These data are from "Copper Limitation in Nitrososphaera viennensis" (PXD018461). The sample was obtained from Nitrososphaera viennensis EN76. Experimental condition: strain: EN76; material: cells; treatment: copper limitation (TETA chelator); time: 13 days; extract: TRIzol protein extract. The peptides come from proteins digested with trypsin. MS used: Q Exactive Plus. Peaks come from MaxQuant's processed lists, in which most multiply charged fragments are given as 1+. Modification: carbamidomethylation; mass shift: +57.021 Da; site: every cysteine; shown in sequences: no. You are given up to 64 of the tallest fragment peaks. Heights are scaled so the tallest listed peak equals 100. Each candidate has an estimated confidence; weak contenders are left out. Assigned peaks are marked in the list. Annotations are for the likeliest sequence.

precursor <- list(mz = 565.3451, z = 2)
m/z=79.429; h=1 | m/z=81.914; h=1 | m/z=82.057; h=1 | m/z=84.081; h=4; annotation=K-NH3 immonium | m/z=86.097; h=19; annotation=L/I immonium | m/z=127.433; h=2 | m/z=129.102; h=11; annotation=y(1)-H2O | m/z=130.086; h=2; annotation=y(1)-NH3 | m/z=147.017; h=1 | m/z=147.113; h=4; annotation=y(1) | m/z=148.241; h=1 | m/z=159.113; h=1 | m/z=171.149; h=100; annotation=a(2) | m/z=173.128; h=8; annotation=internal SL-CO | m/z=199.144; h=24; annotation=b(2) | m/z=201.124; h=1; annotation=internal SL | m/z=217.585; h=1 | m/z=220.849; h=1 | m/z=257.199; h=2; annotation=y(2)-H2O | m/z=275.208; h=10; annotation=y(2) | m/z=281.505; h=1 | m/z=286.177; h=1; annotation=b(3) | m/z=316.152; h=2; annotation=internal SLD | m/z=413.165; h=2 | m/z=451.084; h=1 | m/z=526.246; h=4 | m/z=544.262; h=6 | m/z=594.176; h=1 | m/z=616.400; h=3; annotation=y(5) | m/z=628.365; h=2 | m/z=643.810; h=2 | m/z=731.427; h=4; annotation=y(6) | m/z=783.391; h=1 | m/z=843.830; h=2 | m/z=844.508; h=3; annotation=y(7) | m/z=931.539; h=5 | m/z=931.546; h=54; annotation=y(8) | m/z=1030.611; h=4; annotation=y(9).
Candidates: {"VVSLDDLIKK": "99%"}
Elemental formula: C51H92N12O16
Share of listed intensity explained: 86%
Backbone bonds with an ion: 7 of 9
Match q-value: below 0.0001
Protein: 50S ribosomal protein L18e (rpl18e, A0A060HBP6)
Residues: 96-105
Neutral mass: 1128.676 Da
Residues whose order the peaks leave open: D6-I8